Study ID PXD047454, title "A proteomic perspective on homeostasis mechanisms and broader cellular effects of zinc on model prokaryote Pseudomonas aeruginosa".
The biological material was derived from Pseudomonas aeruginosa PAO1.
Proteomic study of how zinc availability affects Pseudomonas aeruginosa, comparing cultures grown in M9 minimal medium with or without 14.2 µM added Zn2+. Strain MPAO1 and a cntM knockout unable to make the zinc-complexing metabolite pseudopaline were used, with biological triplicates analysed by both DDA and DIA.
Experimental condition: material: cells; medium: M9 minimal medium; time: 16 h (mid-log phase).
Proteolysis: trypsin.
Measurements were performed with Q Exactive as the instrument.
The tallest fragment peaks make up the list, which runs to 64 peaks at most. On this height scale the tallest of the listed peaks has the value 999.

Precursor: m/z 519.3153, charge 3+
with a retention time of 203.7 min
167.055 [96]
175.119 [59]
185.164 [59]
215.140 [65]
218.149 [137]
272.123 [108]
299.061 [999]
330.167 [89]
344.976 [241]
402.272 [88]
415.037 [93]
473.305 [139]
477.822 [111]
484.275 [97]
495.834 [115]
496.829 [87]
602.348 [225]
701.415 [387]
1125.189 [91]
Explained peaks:
a2: 215.140
y2: 218.149
int. EAA: 272.123
b3: 330.167
y4: 402.272
y5: 473.305
y6: 602.348
y7: 701.415
ID: LESSLVLLVEAALAK, 0.90
Mods: none | Monoisotopic mass: 1554.9233 Da | Precursor mass error: +0.5 ppm | Explained intensity: 38% | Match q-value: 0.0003 | Protein match: Phosphoribosylamine--glycine ligase (purD, Q9HUV8) | Protein's organism: Pseudomonas aeruginosa | Residues whose order the peaks leave open: L1-S3, S4-L8, A12-L13, A14-K15